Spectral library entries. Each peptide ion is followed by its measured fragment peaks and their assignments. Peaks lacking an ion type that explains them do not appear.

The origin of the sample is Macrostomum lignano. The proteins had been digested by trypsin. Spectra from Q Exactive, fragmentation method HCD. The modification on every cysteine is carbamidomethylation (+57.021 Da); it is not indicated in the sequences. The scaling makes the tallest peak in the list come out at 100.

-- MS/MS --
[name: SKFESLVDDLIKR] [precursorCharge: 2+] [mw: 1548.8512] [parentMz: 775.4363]
102.056, 14% = imm. E; 112.087, 9% = imm. R-NH3
120.081, 89% = imm. F; 158.092, 11% = y1-NH3
175.119, 94% = y1; 198.124, 21% = b2-H2O
199.108, 18% = b2-NH3; 216.135, 100% = b2
286.188, 7% = y2-NH3; 303.214, 15% = y2
345.193, 26% = b3-H2O; 346.140, 10% = FES-H2O internal
363.202, 44% = b3; 364.150, 12% = FES internal
474.233, 8% = b4-H2O; 492.247, 15% = b4
529.383, 38% = y4; 644.409, 37% = y5
667.869, 8% = y11²⁺; 759.436, 29% = y6
858.507, 36% = y7; 971.592, 18% = y8
1058.621, 47% = y9; 1187.661, 22% = y10
1334.732, 25% = y11
How sure: very high

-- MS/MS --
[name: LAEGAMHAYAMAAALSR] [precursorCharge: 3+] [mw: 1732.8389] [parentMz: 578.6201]
102.055, 15% = imm. E; 104.053, 25% = imm. M
110.072, 84% = imm. H; 112.087, 9% = imm. R-NH3
115.087, 8% = AA-CO internal; 136.076, 44% = imm. Y
143.081, 8% = AA internal; 157.134, 100% = a2
158.092, 7% = y1-NH3; 173.129, 34% = LS-CO internal
175.119, 38% = y1; 183.113, 7% = LS-H2O internal
185.129, 72% = b2; 187.071, 10% = EG internal
201.087, 8% = AE internal; 201.124, 23% = LS internal
207.113, 6% = AY-CO internal; 209.104, 23% = HA internal
235.107, 7% = AY internal; 245.125, 13% = y2-NH3
258.108, 17% = AEG internal; 262.151, 7% = y2
269.107, 11% = MH internal; 327.203, 12% = AAAL internal
340.143, 9% = AMH internal; 375.234, 7% = y3
446.273, 29% = y4; 517.308, 34% = y5
581.294, 18% = y11²⁺; 588.347, 40% = y6
710.846, 8% = y14²⁺; 719.382, 16% = y7
766.859, 7% = y15-NH3²⁺; 790.423, 38% = y8
810.880, 13% = y16²⁺; 953.490, 58% = y9
1015.464, 8% = b10; 1024.526, 71% = y10
1161.577, 18% = y11
How sure: very high

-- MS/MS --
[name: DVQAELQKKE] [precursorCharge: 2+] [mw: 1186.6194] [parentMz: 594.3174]
101.071, 36% = imm. Q; 102.055, 4% = imm. E
130.050, 2% = y1-H2O; 148.060, 5% = y1
172.108, 3% = QA-CO internal; 173.092, 2% = AE-CO internal
183.076, 3% = AE-H2O internal; 187.108, 100% = a2
200.103, 7% = QA internal; 201.087, 5% = AE internal
215.103, 27% = b2; 228.134, 3% = VQ internal
242.150, 10% = LQ internal; 257.161, 6% = QK internal
257.197, 11% = KK internal; 258.145, 2% = y2-H2O
259.129, 2% = y2-NH3; 276.155, 17% = y2
311.135, 2% = QAE-H2O internal; 314.171, 4% = AEL internal
325.150, 2% = b3-H2O; 329.145, 5% = QAE internal
343.161, 18% = b3; 353.182, 3% = ELQ-H2O internal
370.245, 3% = LQK internal; 371.192, 3% = ELQ internal
385.255, 2% = QKK internal; 404.250, 18% = y3
414.199, 8% = b4; 414.236, 3% = y7-H2O²⁺
442.230, 6% = QAEL internal; 478.264, 18% = y8-H2O²⁺
478.758, 23% = y8-NH3²⁺; 487.269, 5% = y8²⁺
498.340, 2% = LQKK internal; 514.298, 4% = y4-H2O
515.281, 5% = y4-NH3; 532.309, 5% = y4
536.803, 2% = y9²⁺; 543.240, 4% = b5
585.806, 2% = parent-NH3²⁺; 627.384, 3% = y5-H2O
645.393, 10% = y5; 756.425, 2% = y6-H2O
774.436, 9% = y6; 827.465, 2% = y7-H2O
845.473, 21% = y7; 955.521, 3% = y8-H2O
956.507, 10% = y8-NH3; 973.535, 7% = y8
How sure: very high